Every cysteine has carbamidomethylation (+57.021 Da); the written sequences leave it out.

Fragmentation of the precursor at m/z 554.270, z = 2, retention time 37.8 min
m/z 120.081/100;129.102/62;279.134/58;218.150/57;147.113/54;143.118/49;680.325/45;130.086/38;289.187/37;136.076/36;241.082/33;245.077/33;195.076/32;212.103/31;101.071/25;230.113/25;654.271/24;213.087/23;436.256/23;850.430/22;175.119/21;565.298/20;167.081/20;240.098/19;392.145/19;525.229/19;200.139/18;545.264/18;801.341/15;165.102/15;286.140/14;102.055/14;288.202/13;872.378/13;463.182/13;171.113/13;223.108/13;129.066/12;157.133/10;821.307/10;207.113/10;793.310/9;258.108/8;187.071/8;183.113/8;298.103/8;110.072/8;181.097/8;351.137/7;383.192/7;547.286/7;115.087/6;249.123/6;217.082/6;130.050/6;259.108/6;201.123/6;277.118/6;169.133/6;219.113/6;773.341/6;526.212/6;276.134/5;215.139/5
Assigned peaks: 147.11 y1 +K, 218.15 y2 +A, 289.19 y3 +A, 436.26 y4 +F, 565.30 y5 +E, 680.33 y6 +D, 850.43 y8 +GL, 258.11 b2 +QE, 129.10 y1-H2O, 130.09 y1-NH3, 200.14 y2-H2O, 201.12 y2-NH3, 547.29 y5-H2O, 240.10 b2-H2O, 241.08 b2-NH3, 298.10 b3-NH3, 525.23 b5-H2O, 526.21 b5-NH3, 654.27 b6-H2O, 801.34 b7-H2O, 872.38 b8-H2O, 101.07 a1, 230.11 a2, 545.26 parent-H2O^2+, 143.12 internal-GL-CO, 171.11 internal-GL, 187.07 internal-EG, 217.08 internal-DE-CO, 219.11 internal-FA, 245.08 internal-DE, 249.12 internal-EF-CO, 259.11 internal-EF-H2O, 277.12 internal-EF, 286.14 internal-GLD, 392.15 internal-DEF, 463.18 internal-DEFA, 102.06 imm E, 120.08 imm F
Call: QEGLDEFAAK
Conf.: very high, 99%
Monoisotopic mass: 1106.5244 Da; Bond coverage: 7 of 9; Precursor neutral mass: 1106.525 Da

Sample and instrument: The sample material stems from Synechococcus elongatus PCC 7942 = FACHB-805. Sample details: strain: PCC 7942; material: isolated thylakoid membranes; genotype: wild type; medium: BG11; treatment: growth light (40 µmol photons m-2 s-1); time: 14 days. Protein cleavage by trypsin. MS used: Q Exactive.